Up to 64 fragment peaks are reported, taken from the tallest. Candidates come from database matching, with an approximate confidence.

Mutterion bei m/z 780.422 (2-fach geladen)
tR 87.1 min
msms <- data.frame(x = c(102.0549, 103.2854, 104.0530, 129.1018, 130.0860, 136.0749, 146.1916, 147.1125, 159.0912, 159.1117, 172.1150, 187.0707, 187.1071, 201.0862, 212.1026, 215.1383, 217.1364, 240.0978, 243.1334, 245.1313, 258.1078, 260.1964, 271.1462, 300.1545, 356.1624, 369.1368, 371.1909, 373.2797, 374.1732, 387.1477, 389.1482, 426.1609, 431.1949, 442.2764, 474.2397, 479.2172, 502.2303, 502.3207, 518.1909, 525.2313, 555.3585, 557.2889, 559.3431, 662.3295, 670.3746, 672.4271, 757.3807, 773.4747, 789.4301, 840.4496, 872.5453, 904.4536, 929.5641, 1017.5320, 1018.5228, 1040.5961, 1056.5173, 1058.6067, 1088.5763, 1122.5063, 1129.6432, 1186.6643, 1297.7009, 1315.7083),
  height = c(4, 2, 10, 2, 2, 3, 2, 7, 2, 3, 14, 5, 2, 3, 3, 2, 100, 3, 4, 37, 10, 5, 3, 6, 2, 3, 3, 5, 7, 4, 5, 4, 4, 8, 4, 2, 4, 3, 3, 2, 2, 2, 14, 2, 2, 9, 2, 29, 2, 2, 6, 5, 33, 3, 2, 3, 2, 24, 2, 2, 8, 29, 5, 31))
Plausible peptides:
1. MIEGAEGVTLGELLK 99%
Elemental formula: C68H118N16O23S; Bonds covered: 13 of 14; Observed mass: 1558.829 Da
Annotated peaks: y1 147.1125, y2 260.1964, y3 373.2797, y4 502.3207, y5 559.3431, y6 672.4271, y7 773.4747, y8 872.5453, y9 929.5641, y10 1058.6067, y11 1129.6432, y12 1186.6643, y13 1315.7083, b2 245.1313, b3 374.1732, b4 431.1949, b5 502.2303, y1-18 129.1018, y1-17 130.0860, y10-18 1040.5961, y13-18 1297.7009, b3-18 356.1624, a2 217.1364, a5 474.2397, EG internal 187.0707, AE internal 201.0862, TL internal 215.1383, EGA-18 internal 240.0978, IE internal 243.1334, EGA internal 258.1078, IEG internal 300.1545, IEGA internal 371.1909, EGAE internal 387.1477, imm. E 102.0549, imm. M 104.0530

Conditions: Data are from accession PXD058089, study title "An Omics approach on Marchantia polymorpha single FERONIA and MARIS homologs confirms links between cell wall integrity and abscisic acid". Sample species: Marchantia polymorpha. Conditions of this sample: run type: fraction series; material: thallus with rhizoids; pooled conditions: Tak-1, Tak-2, Mpfer-1, Mpmri-1; extract: strong cation exchange fractionation; fraction: SCX fraction 5. Protease for the digest: trypsin. Instrument: Q Exactive Plus, HCD.